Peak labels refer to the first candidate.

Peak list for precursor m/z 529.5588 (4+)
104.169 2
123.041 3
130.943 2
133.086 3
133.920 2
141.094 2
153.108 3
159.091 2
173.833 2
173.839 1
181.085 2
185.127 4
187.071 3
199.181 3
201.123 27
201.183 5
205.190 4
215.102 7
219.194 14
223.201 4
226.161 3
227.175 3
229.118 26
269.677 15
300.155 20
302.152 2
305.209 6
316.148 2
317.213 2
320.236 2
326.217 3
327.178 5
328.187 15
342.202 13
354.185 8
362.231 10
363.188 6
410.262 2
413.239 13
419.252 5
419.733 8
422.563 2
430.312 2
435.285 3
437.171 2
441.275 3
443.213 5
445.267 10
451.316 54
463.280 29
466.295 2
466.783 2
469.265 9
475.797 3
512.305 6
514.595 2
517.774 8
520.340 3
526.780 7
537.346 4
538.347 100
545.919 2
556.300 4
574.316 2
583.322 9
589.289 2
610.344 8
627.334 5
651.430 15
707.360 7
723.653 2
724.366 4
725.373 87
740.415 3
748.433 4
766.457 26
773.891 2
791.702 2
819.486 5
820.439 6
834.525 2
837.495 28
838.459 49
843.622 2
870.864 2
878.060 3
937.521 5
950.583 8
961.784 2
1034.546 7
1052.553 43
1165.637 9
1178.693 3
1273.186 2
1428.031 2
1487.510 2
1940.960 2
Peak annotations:
- y(1)+, 451.32
- y(1)++, 226.16
- y(2)+, 538.35
- y(2)++, 269.68
- y(3)+, 651.43
- y(3)++, 326.22
- y(4)+, 766.46
- y(5)+, 837.50
- y(5)++, 419.25
- y(6)+, 950.58
- y(6)++, 475.80
- y(8)+, 1178.69
- b(1)+, 362.23
- b(2)+, 463.28
- b(3)+, 610.34
- b(4)+, 725.37
- b(5)+, 838.46
- b(6)+, 937.52
- b(7)+, 1052.55
- b(8)+, 1165.64
- y(2)-H2O+, 520.34
- y(3)-H2O++, 317.21
- y(5)-H2O+, 819.49
- y(6)-H2O++, 466.78
- b(2)-H2O+, 445.27
- b(4)-H2O+, 707.36
- b(5)-H2O+, 820.44
- b(7)-H2O+, 1034.55
- a(2)+, 435.29
- internal LA, 185.13
- internal AD, 187.07
- internal IL-CO, 199.18
- internal LS, 201.12
- internal VN[Deamidated], 215.10
- internal IL, 227.18
- internal DL, 229.12
- internal LAD, 300.16
- internal DLS, 316.15
- internal DLV, 328.19
- internal N[Deamidated]IL, 342.20
- internal N[Deamidated]ILA, 413.24
- internal DLVN[Deamidated], 443.21
- whole tag, 305.21
Possible sequences:
1) [iTRAQ8plex]-GTFDLVN[Deamidated]ILADLSK[iTRAQ8plex] (firm)
PTMs: an iTRAQ 8-plex tag on the N-terminus, deamidation on N7 and an iTRAQ 8-plex tag on K14; Chemical formula: C82[13C]14H159N21[15N]2O29; Calculated monoisotopic mass: 2114.2084 Da; Cleavages seen: 13 of 13; Protein match: Phosphoglycerate kinase (PGK1, Q9M7P7); Protein positions: 374-387; Taxon: Phaeodactylum tricornutum

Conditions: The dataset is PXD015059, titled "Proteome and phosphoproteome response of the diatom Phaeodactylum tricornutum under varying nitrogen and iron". Sample source (organism): Phaeodactylum tricornutum. Protease: trypsin. The instrument was LTQ Orbitrap Velos.